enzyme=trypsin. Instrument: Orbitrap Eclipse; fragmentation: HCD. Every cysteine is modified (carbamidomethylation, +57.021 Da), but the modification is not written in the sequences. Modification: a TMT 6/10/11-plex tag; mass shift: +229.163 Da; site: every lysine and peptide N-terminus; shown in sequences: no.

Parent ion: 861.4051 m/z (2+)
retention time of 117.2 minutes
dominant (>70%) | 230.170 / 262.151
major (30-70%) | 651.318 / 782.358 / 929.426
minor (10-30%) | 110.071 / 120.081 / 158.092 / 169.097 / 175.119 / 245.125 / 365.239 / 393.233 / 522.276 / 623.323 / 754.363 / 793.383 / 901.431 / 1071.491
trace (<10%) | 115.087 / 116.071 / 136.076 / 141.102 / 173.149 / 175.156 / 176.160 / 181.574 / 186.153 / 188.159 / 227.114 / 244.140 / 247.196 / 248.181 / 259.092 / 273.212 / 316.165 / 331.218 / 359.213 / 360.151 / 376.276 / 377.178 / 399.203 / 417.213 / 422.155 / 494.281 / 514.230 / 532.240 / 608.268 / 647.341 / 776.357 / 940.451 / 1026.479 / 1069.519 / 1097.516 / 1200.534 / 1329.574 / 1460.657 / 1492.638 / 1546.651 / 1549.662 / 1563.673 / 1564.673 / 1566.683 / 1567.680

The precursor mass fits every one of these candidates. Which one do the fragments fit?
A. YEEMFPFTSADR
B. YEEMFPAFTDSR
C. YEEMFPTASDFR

(B)

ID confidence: high, 99%
Identified fragments: 175.119 y1; 262.151 y2; 377.178 y3; 793.383 y7; 940.451 y8; 1071.491 y9; 1200.534 y10; 1329.574 y11; 393.233 b1; 522.276 b2; 651.318 b3; 782.358 b4; 929.426 b5; 1026.479 b6; 1097.516 b7; 1460.657 b10; 158.092 y1-NH3; 244.140 y2-H2O; 245.125 y2-NH3; 360.151 y3-NH3; 608.268 y5-NH3; 776.357 y7-NH3; 365.239 a1; 494.281 a2; 623.323 a3; 754.363 a4; 901.431 a5; 1069.519 a7; 141.102 int PA-CO; 169.097 int PA; 259.092 int EE; 316.165 int FPA; 417.213 int PAFT; 532.240 int PAFTD; 120.081 F immonium; 136.076 Y immonium; 230.170 intact tag